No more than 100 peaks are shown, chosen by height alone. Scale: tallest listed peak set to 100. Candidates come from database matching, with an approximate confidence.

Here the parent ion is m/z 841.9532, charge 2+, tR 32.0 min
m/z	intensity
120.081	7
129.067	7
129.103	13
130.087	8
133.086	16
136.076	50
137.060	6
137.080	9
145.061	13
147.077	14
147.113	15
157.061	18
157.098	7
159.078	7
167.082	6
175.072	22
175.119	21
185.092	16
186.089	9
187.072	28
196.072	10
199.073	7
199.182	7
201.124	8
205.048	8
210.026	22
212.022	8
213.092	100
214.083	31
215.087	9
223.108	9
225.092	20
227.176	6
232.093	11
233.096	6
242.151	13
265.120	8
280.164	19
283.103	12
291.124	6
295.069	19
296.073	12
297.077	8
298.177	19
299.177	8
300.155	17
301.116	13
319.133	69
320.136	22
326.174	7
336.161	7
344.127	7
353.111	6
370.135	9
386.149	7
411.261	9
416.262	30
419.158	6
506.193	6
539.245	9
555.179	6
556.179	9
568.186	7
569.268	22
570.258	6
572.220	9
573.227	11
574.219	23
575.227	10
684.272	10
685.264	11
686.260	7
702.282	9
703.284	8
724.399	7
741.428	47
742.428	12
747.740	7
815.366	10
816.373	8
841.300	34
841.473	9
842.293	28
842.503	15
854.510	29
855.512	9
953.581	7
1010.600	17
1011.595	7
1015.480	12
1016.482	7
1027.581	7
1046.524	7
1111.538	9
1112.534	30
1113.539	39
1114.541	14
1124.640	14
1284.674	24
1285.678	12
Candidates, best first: {"GELVC[Carbamidomethyl]NGVLPIDQLR": "high, 99%"}
Modified residues: carbamidomethylation on C5 | Formula: C72H123N21O23S | Mass error: +5.8 ppm | Share of listed intensity explained: 20% | Bonds covered: 10 of 14 | Protein: Large subunit GTPase 1 (LSG1, P53145) | Order not fixed by the main ion series: G1-E2, P10-D12, Q13-L14
Explained peaks: 159.078 a2; 175.119 y1; 187.072 b2; 300.155 b3; 416.262 y3; 724.399 y6-NH3; 741.428 y6; 742.428 y6 M+1; 854.510 y7; 855.512 y7 M+1; 953.581 y8; 1010.600 y9; 1011.595 y9 M+1; 1124.640 y10; 1284.674 y11; 1285.678 y11 M+1

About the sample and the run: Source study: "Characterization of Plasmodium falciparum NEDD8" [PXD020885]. Organism of origin: Saccharomyces cerevisiae. Recorded for this sample: strain: BY4741; material: anti-HA immunoprecipitate of cell lysate; genotype: rub1 deletion expressing HA-tagged P. falciparum NEDD8; treatment: anti-HA immunoprecipitation; medium: YPD; extract: in-gel tryptic digest. Protease for the digest: trypsin. Fragmentation was carried out by HCD, with Q Exactive HF as the instrument.